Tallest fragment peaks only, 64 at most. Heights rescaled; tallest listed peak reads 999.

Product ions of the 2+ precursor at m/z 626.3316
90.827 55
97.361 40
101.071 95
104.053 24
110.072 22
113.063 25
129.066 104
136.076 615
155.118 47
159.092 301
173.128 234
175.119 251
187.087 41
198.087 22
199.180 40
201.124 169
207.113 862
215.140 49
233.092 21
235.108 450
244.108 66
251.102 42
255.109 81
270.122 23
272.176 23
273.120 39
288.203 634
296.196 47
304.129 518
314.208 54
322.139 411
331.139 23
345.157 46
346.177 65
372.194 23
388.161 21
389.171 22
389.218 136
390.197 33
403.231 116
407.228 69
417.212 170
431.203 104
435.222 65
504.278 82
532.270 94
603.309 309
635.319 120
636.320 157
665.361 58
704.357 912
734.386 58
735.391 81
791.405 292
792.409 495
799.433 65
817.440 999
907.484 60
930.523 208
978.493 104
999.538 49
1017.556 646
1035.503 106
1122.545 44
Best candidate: AYSILTAEDLR
Assignment confidence: secure, 99%
Alternative assignments: none found
Formula: C55H90N14O19
Monoisotopic mass: 1250.6507 Da
Precursor error: -1.6 ppm
Explained intensity: 72%
Bonds covered: 9 of 10
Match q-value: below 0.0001
Protein's organism: Paracoccus denitrificans
Observed mass: 1250.649 Da
Stretches of unproven order: A1-Y2
Marked peaks: immonium Y at 136.076; internal SI-28 at 173.128; y1 at 175.119; internal SI at 201.124; a2 at 207.113; internal LT at 215.140; internal YS-18 at 233.092; b2 at 235.108; internal YS at 251.102; y2 at 288.203; internal SIL-18 at 296.196; b3-18 at 304.129; internal SIL at 314.208; b3 at 322.139; y3 at 403.231; a4 at 407.228; b4-18 at 417.212; b4 at 435.222; y4 at 532.270; y5 at 603.309; y6 at 704.357; y7-18 at 799.433; y7 at 817.440; y8 at 930.523; y9-18 at 999.538; y9 at 1017.556
Apparently also in the isolation window: GASGWGVMTLDR/2 at m/z 625.30, with b2 at 129.066; b4 at 273.120; y4 at 504.278; y5 at 635.319; y6 at 734.386; y7 at 791.405

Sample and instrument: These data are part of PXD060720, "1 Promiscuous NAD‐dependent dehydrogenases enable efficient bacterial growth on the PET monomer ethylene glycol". Derived from Paracoccus denitrificans SD1. Recorded for this sample: material: cells. The digest was prepared with trypsin. Precursors were fragmented using HCD; instrument: Orbitrap Exploris 480.